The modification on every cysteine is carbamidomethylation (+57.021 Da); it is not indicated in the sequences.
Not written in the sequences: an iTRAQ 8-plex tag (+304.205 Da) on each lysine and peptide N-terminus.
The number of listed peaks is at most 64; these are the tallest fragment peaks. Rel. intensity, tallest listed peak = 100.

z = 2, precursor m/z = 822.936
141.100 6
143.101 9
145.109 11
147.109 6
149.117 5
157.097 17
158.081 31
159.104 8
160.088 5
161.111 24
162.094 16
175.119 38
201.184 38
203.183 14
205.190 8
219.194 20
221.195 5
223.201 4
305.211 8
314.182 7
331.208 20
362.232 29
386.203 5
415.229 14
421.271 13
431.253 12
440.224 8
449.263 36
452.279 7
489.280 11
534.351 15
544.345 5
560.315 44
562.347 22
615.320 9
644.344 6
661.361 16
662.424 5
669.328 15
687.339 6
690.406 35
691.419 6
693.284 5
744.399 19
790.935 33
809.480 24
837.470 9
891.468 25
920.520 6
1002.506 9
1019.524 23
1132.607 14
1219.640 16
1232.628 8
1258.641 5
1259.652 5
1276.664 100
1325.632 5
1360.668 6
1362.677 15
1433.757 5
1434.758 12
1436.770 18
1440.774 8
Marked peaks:
* 175.119 = y1
* 331.208 = y3
* 489.280 = y5
* 560.315 = y6
* 661.361 = y7
* 362.232 = b1
* 449.263 = b2
* 562.347 = b3
* 690.406 = b4
* 837.470 = b5
* 314.182 = y3-NH3
* 415.229 = y4-NH3
* 644.344 = y7-NH3
* 744.399 = y8-CH4SO
* 891.468 = y9-CH4SO
* 1019.524 = y10-CH4SO
* 1132.607 = y11-CH4SO
* 1219.640 = y12-CH4SO
* 431.253 = b2-H2O
* 544.345 = b3-H2O
* 421.271 = a2
* 534.351 = a3
* 809.480 = a5
* 790.935 = p-CH4SO++
* 305.211 = intact tag
Interpretation: GSIQFM[Oxidation]TAGTGVR
Confidence: high
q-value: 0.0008 | Taxon: Phaeodactylum tricornutum | Precursor neutral mass: 1643.857 Da | Residues whose order the peaks leave open: G9-T10, G11-V12

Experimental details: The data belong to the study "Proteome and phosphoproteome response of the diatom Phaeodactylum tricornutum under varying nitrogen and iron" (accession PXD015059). The sample derives from Phaeodactylum tricornutum. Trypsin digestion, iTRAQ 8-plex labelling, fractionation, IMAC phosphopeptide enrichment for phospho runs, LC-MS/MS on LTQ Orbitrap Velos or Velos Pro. Digestion: trypsin. Data acquired on LTQ Orbitrap Velos.